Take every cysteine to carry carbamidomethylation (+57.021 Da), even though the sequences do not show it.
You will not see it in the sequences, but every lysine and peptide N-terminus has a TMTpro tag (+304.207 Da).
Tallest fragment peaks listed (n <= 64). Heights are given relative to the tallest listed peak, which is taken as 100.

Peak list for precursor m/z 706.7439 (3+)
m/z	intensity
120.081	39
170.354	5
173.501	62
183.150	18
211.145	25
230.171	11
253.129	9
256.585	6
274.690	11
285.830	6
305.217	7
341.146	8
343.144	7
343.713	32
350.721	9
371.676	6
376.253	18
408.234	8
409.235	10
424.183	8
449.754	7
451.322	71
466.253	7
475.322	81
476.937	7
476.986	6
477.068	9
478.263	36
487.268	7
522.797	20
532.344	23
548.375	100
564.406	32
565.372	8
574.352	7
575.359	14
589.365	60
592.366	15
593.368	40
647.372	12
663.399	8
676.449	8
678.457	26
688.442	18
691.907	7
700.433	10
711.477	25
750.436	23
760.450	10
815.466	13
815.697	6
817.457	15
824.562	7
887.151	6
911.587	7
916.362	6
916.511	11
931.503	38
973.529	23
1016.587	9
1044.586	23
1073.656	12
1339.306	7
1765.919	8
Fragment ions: 451.322 -> y1 | 564.406 -> y2 | 711.477 -> y3 | 824.562 -> y4 | 911.587 -> y5 | 376.253 -> b1 | 475.322 -> b2 | 700.433 -> b4 | 815.466 -> b5 | 916.511 -> b6 | 973.529 -> b7 | 341.146 -> int PQD | 120.081 -> imm(F) | 305.217 -> whole tag
Best match: AVPQDTGFSSLFLK
Estimated probability: 99%
Mods: only the fixed ones; Explained intensity: 30%; Backbone bonds with an ion: 11 of 13; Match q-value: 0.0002; Source protein: Integrator complex subunit 1 (Ints1, Q6P4S8); Taxon: Mus musculus; Observed mass: 2117.210 Da

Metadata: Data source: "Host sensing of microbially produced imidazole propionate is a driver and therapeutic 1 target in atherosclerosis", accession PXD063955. Origin (species): Mus musculus. Peptides were produced with trypsin as the protease. Which instrument and fragmentation? Orbitrap Fusion and HCD.